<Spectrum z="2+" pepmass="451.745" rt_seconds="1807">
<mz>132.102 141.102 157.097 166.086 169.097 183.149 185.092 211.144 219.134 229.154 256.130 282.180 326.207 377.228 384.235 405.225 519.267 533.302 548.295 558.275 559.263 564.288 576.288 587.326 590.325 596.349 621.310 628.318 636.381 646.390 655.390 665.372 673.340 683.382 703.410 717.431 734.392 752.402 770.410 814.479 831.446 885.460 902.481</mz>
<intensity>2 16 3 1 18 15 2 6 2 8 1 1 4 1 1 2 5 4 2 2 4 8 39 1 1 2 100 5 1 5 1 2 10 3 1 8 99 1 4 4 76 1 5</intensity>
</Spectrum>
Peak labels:
y1 +F: 166.09
y5: 564.29
y6 +G: 621.31
y7 +L: 734.39
y8 +P: 831.45
b2 +AP: 169.10
b3 +L: 282.18
a2: 141.10
precursor: 902.48
PL-CO internal: 183.15
PL internal: 211.14
LGGR internal: 384.24
Candidates:
  APLGGRQGF [high, 99%]
Modified residues: none
Elemental formula: C40H63N13O11
Intensity explained: 72%
Bond coverage: 5 of 8
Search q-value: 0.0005
Protein: Glutamyl-tRNA(Gln) amidotransferase subunit C, mitochondrial (GATC, O43716)
Organism: Homo sapiens

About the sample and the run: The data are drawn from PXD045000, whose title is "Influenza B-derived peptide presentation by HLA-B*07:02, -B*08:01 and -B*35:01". Material from Homo sapiens was analysed. The sample: strain: C1R.B*07:02; material: B-lymphoblastoid cells; genotype: transfected with HLA-B*07:02; treatment: uninfected; extract: HLA class I peptides immunopurified with W6/32 antibody; fraction: pool 2. The spectra come from peptides that were not subjected to protease digestion. The measurements were made on Q Exactive.